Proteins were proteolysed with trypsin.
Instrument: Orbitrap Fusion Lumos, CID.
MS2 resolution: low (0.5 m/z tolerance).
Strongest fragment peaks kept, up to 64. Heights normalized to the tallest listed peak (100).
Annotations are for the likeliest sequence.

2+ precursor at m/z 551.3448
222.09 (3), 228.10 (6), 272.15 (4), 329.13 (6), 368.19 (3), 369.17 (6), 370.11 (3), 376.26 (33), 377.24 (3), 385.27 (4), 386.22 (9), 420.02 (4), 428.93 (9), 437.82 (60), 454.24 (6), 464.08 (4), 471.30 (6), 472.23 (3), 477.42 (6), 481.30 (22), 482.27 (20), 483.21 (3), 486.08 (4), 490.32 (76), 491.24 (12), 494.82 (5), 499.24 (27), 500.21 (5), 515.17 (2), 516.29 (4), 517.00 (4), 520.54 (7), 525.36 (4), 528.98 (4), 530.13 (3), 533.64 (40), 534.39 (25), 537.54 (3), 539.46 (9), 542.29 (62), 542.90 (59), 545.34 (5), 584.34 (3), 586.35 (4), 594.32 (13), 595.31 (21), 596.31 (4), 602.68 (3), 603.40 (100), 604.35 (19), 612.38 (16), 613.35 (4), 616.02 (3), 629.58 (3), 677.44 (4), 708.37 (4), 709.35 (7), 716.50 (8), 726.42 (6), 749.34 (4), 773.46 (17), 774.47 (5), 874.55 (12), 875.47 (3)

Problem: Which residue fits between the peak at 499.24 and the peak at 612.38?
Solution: Delta = 113.14; match: leucine or isoleucine (L/I) (residue mass 113.08).

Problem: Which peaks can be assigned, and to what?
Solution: y1 376.26; y2 490.32; y3 603.40; y4 716.50; y5 773.46; y6 874.55; y6²⁺ 437.82; y7²⁺ 494.82; b2 228.10; b3 329.13; b4 386.22; b5 499.24; b6 612.38; b7 726.42; y3-NH3 586.35; y6-H2O²⁺ 428.93; b4-H2O 368.19; b4-NH3 369.17; b5-H2O 481.30; b6-H2O 594.32; b6-NH3 595.31; b7-H2O 708.37; b7-NH3 709.35; a5 471.30; a6 584.34; precursor-H2O²⁺ 542.29; y1 13C 377.24; y2 13C 491.24; b5 13C 500.21; b6-NH3 13C 596.31; y3 13C 604.35; b6 13C 613.35; y5 13C 774.47; y6 13C 875.47

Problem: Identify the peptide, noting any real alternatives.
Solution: LNTGILNK(tmt) (confident, 99%)

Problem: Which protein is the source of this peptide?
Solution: DNA topoisomerase 1 (TOP1, P11387), residues 568 to 575.